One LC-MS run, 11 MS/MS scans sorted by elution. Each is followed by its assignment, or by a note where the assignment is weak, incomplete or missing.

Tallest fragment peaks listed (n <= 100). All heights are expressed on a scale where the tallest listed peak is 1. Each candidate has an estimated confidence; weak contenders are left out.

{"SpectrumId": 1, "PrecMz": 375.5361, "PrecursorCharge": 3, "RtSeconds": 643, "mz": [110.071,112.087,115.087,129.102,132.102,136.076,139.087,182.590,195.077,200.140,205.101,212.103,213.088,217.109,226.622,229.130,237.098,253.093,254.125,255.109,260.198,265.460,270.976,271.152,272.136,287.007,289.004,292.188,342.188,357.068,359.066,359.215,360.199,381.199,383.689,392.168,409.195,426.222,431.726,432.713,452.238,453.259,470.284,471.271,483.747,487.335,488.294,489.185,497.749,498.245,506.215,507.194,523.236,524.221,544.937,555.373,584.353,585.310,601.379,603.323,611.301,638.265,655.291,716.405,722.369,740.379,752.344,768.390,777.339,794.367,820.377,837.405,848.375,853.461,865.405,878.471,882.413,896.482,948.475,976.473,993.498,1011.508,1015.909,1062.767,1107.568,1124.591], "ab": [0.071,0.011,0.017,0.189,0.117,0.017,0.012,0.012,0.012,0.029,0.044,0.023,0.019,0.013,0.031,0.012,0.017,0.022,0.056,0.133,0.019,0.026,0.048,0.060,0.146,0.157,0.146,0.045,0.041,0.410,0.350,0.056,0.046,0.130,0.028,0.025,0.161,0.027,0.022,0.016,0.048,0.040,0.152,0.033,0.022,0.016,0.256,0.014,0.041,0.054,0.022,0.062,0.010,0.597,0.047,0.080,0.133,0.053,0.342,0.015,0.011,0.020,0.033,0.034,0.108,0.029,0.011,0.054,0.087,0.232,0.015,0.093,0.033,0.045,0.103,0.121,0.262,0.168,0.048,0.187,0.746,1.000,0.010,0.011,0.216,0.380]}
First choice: DRHDNRAKL
Confidence in the match: secure
Other contenders: n/a
Modified residues: none | Precursor mass error: +1.6 ppm
Fragment assignments:
110.071 imm H
112.087 imm R-NH3
132.102 y1
205.101 b3^2
254.125 b2-H2O
255.109 b2-NH3
260.198 y2
272.136 b2
342.188 internal NRA
381.199 a3
392.168 b3-NH3
409.195 b3
470.284 internal NRAK
487.335 y4
506.215 b4-H2O
507.194 b4-NH3
523.236 internal RHDN
524.221 b4
584.353 y5-NH3
601.379 y5
638.265 b5
716.405 y6
777.339 b6-NH3
794.367 b6
837.405 a7
848.375 b7-NH3
853.461 y7
865.405 b7
976.473 b8-NH3
993.498 b8
1124.591 precursor

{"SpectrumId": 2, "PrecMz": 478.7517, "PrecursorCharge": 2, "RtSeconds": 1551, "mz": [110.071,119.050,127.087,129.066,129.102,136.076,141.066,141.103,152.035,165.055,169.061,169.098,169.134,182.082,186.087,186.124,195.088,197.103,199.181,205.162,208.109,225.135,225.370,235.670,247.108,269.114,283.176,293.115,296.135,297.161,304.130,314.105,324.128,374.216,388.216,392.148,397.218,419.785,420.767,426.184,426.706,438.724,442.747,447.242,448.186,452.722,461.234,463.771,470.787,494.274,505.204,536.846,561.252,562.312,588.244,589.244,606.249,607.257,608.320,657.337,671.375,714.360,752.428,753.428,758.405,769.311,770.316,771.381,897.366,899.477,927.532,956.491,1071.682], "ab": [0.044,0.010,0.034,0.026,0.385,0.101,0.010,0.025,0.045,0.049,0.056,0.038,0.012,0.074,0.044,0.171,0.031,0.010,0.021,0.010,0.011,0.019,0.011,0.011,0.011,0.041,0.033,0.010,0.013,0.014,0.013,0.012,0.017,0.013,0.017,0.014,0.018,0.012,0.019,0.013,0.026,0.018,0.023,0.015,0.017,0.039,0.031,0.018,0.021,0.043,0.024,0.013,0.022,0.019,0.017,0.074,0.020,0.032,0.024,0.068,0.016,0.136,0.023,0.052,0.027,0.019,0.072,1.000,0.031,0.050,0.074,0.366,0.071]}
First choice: GKGGYGRVY
Confidence in the match: secure
Other contenders: n/a
Modified residues: none | Precursor mass error: +1.3 ppm
Fragment assignments:
136.076 imm Y
169.098 b2-NH3
182.082 y1
186.124 b2
225.135 b3-H2O
388.216 b8^2
494.274 y4
657.337 y5
714.360 y6
771.381 y7
899.477 y8
956.491 precursor

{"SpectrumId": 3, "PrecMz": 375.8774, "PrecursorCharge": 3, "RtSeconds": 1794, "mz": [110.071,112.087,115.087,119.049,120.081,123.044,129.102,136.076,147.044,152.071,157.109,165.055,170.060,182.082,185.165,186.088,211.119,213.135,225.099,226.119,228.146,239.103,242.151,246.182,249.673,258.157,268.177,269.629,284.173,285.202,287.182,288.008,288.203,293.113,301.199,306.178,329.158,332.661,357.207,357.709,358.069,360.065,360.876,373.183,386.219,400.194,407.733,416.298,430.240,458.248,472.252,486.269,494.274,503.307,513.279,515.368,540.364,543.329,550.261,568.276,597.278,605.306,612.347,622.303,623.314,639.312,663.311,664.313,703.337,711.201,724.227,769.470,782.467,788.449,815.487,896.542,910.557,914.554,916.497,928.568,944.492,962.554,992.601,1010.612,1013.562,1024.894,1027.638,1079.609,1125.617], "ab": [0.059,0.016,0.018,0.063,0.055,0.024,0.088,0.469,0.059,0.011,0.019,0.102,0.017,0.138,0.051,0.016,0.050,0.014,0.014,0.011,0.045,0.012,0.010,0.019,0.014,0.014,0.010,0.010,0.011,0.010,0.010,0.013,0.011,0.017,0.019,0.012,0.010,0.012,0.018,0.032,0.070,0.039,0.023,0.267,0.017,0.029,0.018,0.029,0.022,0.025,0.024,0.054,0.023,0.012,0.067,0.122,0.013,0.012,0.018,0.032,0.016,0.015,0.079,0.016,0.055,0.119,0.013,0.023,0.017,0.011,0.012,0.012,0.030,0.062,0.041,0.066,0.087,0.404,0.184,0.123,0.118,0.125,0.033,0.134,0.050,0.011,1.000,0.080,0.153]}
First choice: ARFKERVGY
Confidence in the match: secure
Other contenders: n/a
Modified residues: none | Precursor mass error: +1.1 ppm
Fragment assignments:
112.087 imm R-NH3
120.081 imm F
136.076 imm Y
182.082 y1
211.119 b2-NH3
228.146 b2
239.103 y2
357.207 b3-H2O
386.219 b6-NH3^2
494.274 y4
503.307 b4
605.306 y5-H2O
623.314 y5
788.449 b6
1125.617 precursor
Probably mixed in: RTDIARTEY, 3+, precursor 375.53. Ions: b2 258.157, b3 373.183, b4 486.269, y4 568.276, y5 639.312

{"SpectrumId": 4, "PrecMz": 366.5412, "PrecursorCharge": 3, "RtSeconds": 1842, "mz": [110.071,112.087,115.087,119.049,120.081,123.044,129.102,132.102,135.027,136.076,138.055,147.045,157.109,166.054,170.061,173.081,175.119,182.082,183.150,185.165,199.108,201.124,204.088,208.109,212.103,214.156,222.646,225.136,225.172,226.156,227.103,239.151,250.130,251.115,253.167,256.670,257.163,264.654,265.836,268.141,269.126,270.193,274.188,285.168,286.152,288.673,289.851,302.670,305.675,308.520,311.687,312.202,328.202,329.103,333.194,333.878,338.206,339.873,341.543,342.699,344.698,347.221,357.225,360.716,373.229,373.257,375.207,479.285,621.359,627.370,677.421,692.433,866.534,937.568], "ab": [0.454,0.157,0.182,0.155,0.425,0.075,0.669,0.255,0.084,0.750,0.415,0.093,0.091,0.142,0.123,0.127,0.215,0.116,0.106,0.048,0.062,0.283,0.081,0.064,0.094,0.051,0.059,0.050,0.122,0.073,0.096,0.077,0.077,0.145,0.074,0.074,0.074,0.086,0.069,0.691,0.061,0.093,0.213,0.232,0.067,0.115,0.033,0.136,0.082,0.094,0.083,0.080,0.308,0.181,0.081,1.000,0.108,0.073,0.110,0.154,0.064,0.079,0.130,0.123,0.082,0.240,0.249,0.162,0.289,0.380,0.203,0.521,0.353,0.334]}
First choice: unidentified

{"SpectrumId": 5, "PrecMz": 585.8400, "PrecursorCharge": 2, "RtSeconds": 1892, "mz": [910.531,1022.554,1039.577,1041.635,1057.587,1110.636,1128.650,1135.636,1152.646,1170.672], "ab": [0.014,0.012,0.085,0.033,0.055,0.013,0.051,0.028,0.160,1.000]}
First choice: EQRRRLAEL
Confidence in the match: probable
Other contenders: n/a
Modified residues: none | Precursor mass error: +2.2 ppm
Fragment assignments:
910.531 b7
1022.554 b8-NH3
1039.577 b8
1041.635 y8
1170.672 precursor

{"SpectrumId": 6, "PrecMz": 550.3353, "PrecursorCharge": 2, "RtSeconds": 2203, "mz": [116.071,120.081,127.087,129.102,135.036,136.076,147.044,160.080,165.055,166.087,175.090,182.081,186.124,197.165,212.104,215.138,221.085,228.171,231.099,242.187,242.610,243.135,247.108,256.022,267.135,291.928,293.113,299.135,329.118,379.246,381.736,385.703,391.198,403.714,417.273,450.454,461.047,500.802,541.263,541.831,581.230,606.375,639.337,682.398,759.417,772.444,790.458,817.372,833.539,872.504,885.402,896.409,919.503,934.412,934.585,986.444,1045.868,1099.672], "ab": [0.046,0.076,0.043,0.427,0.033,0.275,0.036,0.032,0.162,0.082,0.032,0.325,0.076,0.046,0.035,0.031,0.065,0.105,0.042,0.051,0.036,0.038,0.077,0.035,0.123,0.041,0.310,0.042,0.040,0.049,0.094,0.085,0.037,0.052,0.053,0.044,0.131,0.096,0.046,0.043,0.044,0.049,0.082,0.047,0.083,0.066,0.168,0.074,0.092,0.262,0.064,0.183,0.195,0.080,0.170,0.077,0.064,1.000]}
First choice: VKIQKHVTF
Confidence in the match: secure
Other contenders: n/a
Modified residues: none | Precursor mass error: +1.0 ppm
Fragment assignments:
120.081 imm F
166.087 y1
228.171 b2
267.135 y2
417.273 b7^2
500.802 y8^2
759.417 y6
833.539 b7
872.504 y7
934.585 b8
1099.672 precursor

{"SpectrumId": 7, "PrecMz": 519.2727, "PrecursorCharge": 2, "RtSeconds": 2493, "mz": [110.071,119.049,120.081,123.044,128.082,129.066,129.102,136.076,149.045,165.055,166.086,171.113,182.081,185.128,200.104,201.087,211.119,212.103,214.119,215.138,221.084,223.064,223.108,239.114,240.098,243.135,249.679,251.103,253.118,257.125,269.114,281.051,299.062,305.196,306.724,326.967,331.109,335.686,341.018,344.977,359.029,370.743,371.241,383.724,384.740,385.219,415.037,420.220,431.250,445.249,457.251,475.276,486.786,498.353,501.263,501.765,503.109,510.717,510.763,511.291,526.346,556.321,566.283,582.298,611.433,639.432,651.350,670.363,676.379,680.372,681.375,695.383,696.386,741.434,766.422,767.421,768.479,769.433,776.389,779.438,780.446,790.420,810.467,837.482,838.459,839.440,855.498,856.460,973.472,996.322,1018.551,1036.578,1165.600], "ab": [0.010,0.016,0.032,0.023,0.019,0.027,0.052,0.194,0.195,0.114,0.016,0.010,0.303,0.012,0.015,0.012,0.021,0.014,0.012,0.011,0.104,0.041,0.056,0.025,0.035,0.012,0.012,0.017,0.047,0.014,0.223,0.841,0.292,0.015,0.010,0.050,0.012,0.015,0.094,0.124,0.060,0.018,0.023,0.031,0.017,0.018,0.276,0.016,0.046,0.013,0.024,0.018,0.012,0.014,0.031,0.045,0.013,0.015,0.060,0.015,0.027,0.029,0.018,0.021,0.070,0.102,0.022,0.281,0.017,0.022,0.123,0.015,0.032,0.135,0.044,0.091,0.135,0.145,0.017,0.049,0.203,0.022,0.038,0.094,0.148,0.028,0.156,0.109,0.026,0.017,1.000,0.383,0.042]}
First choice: RQATVNVSY
Confidence in the match: probable
Other contenders: n/a
Modified residues: none | Precursor mass error: +0.7 ppm
Fragment assignments:
136.076 imm Y
182.081 y1
251.103 y2-H2O
269.114 y2
335.686 b6^2
385.219 b7^2
420.220 b8-NH3^2
457.251 b4
510.763 precursor-NH3^2
556.321 b5
670.363 b6
741.434 a7
769.433 b7
838.459 b8-H2O
839.440 b8-NH3
856.460 b8

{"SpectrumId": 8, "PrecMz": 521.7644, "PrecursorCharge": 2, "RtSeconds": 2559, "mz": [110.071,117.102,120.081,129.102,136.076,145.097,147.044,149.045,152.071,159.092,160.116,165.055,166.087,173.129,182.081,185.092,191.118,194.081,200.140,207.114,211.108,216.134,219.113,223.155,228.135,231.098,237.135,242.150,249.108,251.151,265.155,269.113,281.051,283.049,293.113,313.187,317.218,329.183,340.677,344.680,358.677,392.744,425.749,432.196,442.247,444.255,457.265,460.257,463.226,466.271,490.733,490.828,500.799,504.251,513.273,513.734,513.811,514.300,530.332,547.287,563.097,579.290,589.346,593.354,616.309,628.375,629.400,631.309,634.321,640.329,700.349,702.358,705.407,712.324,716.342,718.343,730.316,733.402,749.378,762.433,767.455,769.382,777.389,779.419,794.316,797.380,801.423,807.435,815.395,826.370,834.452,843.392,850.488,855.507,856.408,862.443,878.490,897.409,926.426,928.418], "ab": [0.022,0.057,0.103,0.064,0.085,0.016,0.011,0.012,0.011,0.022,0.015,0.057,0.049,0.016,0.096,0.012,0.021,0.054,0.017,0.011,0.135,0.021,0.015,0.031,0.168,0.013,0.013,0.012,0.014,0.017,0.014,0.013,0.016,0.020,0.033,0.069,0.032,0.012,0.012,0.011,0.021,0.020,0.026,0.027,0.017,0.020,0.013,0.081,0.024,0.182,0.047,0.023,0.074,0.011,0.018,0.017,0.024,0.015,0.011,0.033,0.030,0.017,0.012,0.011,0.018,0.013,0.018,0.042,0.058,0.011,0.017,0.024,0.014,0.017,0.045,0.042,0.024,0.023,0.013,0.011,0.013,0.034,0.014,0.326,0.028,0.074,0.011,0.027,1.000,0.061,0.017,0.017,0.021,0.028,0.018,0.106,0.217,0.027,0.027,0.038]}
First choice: VQPSKFSSY
Confidence in the match: probable
Other contenders: n/a
Modified residues: none | Precursor mass error: +1.1 ppm
Fragment assignments:
120.081 imm F
136.076 imm Y
182.081 y1
200.140 a2
211.108 b2-NH3
228.135 b2
269.113 y2
313.187 internal PSK
460.257 internal PSKF
463.226 y8-H2O^2
547.287 internal PSKFS
631.309 y5
634.321 internal PSKFSS
718.343 y6
797.380 y7-H2O
815.395 y7
926.426 y8-NH3

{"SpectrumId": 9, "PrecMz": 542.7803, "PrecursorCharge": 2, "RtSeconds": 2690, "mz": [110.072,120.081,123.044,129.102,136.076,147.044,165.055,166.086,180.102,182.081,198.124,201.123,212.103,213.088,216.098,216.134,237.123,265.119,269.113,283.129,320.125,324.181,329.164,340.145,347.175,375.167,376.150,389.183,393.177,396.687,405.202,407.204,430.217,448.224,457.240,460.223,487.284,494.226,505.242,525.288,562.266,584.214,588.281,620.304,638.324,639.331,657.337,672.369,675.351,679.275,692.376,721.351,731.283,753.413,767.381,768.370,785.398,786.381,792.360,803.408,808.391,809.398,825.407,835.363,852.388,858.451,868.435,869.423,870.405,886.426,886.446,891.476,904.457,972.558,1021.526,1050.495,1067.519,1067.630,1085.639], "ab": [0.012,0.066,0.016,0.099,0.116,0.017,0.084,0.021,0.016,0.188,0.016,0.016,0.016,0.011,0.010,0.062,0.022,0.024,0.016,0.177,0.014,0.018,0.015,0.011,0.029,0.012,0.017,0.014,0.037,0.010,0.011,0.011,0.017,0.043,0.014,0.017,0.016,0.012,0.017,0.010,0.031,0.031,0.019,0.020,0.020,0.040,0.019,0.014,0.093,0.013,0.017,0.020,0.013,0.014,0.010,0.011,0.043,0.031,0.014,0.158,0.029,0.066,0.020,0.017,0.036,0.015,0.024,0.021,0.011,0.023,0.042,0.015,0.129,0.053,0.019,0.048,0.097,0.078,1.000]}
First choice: no peptide assigned
Several fragments fit a peptide of similar m/z: SKMTGGLQTY, 2+, precursor 543.27. Ions: y1 182.081, b2 216.134, y2 283.129, b3 347.175, b4 448.224, b5 505.242, b6 562.266, b7 675.351, b8 803.408, y8 870.405, b9 904.457

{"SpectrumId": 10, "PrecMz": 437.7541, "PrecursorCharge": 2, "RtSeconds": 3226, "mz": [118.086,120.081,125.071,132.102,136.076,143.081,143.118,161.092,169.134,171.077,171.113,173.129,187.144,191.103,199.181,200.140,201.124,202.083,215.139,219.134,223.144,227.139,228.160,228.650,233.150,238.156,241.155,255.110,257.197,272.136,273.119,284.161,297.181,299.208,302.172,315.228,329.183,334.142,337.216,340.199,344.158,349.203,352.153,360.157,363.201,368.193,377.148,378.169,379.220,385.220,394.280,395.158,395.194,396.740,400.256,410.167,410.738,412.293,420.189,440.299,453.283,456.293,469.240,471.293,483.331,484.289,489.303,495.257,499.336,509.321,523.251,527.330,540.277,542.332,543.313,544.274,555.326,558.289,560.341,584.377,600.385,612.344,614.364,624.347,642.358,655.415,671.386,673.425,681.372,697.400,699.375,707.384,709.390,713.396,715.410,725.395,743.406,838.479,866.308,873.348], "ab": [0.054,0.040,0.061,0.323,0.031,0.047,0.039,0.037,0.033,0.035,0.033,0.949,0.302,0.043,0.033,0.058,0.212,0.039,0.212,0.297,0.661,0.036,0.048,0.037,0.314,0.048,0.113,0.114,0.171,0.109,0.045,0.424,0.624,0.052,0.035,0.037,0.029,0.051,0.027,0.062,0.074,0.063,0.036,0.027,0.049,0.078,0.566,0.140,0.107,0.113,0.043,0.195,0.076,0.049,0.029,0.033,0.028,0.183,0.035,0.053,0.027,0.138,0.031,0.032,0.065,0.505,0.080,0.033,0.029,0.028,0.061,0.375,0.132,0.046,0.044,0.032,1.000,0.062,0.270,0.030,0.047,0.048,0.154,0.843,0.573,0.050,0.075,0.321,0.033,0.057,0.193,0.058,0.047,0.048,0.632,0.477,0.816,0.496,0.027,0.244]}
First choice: DRLVASTL
Confidence in the match: probable
Other contenders: n/a
Modified residues: none | Precursor mass error: +1.9 ppm
Fragment assignments:
132.102 y1
215.139 y2-H2O
233.150 y2
255.110 b2-NH3
272.136 b2
302.172 y3-H2O
363.201 b7-H2O^2
368.193 b3-NH3
385.220 b3
440.299 internal RLVA
456.293 a4
484.289 b4
527.330 a5
555.326 b5
614.364 a6
624.347 b6-H2O
642.358 b6
715.410 a7
725.395 b7-H2O
743.406 b7

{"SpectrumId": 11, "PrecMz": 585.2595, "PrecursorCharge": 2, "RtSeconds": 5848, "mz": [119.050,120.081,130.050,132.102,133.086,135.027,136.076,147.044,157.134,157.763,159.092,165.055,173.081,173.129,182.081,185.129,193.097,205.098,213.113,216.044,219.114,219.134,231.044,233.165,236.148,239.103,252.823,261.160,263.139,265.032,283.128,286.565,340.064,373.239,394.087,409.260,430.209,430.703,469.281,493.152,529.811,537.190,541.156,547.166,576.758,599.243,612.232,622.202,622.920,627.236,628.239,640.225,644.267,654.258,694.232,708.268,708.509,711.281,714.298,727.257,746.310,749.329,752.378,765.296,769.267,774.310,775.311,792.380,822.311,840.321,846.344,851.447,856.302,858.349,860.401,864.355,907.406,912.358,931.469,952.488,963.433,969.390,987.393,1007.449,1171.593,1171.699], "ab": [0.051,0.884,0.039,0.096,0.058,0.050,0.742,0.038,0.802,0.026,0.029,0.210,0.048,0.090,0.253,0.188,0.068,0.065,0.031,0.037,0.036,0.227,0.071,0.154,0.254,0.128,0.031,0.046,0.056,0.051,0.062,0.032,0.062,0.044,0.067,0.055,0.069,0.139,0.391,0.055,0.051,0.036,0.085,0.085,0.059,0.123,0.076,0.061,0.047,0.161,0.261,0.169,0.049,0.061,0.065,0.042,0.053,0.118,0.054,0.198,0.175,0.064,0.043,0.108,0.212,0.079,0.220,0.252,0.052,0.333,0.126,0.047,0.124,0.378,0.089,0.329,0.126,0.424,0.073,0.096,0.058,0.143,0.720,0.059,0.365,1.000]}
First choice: no reliable match

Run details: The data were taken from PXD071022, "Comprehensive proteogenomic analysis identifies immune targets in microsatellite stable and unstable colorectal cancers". The sample under study is from Homo sapiens. HLA class I immunopeptidomics of primary colorectal tumours was combined with matched RNA-seq. The aim was to find tumour-associated and aberrantly expressed tumour-specific antigens, and to test whether microsatellite-stable tumours are antigen poor compared with microsatellite-unstable ones. Each tumour gave one immunoprecipitation, injected twice. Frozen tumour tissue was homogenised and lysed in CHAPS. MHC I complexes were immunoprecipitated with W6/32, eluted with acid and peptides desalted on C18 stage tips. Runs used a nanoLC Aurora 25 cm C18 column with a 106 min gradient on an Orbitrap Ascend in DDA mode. Experimental condition: material: primary tumor tissue (colon); clinical group: colorectal adenocarcinoma; extract: HLA class I peptides (W6/32 immunoprecipitation). Was there a digestion step? No, the peptides were measured without protease treatment. The instrument used was Orbitrap Ascend.